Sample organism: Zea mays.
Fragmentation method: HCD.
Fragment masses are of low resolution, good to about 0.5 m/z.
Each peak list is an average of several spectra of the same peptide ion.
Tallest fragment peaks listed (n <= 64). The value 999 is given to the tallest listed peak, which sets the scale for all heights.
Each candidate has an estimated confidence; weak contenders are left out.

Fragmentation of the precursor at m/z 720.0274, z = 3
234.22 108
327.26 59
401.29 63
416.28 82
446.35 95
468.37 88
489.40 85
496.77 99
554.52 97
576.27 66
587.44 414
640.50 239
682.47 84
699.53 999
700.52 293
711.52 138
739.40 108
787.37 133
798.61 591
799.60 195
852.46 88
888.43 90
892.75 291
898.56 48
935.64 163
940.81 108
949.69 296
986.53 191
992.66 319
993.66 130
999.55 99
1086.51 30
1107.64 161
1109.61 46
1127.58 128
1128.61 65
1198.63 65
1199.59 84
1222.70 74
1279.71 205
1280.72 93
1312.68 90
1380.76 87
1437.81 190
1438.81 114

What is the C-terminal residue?
Arginine, R.

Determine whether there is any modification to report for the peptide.
Modifications to report: none.

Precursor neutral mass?
2157.060 Da. Working: subtract the proton mass 1.00728 from the m/z, then multiply by 3.

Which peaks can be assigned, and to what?
489.40: y5, 699.53: y7, 798.61: y8, 935.64: y9, 468.37: y9++, 992.66: y10, 1107.64: y11, 554.52: y11++, 1222.70: y12, 1279.71: y13, 640.50: y13++, 1380.76: y14, 1437.81: y15, 892.75: y19++, 949.69: y20++, 446.35: b4, 787.37: b16++, 401.29: y4-NH3, 682.47: y7-NH3 or y14-NH3++, 700.52: y7 M+1, 799.60: y8 M+1, 993.66: y10 M+1, 1280.72: y13 M+1, 1438.81: y15 M+1

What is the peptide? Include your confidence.
* FLNAGAFGTGDDGHVLPAAATR: very high